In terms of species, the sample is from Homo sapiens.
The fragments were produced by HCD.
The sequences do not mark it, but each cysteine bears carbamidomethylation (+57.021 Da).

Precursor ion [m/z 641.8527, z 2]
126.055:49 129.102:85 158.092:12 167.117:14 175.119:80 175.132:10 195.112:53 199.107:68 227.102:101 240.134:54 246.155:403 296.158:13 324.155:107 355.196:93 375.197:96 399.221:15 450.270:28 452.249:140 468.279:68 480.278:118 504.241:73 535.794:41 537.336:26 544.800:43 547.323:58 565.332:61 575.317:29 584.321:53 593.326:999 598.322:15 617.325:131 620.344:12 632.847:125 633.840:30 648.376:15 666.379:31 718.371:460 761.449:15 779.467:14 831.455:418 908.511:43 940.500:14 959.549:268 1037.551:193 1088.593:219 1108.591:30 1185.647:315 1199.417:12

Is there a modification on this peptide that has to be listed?
None to report.

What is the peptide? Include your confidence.
1) PPEKLTLEEAR [99%]

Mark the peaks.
{"y1-NH3": 158.092, "a2": 167.117, "y1": 175.119, "b2": 195.112, "int. PE-CO": 199.107, "int. PE": 227.102, "y2": 246.155, "a3": 296.158, "b3": 324.155, "int. PEK": 355.196, "y3": 375.197, "b4": 452.249, "int. PEKL": 468.279, "y8^2": 480.278, "y4": 504.241, "y9-H2O^2": 535.794, "a5": 537.336, "y9^2": 544.800, "b5-H2O": 547.323, "b5": 565.332, "y10-H2O^2": 584.321, "y10^2": 593.326, "y5": 617.325, "prec-H2O^2": 632.847, "b6-H2O": 648.376, "b6": 666.379, "y6": 718.371, "b7-H2O": 761.449, "b7": 779.467, "y7": 831.455, "b8": 908.511, "y8": 959.549, "b9": 1037.551, "y9": 1088.593, "b10": 1108.591, "y10": 1185.647}

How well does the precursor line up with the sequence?
Referenced to the computed m/z of 641.8537, the error is -1.6 ppm.

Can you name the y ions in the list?
y1, y2, y3, y4, y5, y6, y7, y8, y9 and y10.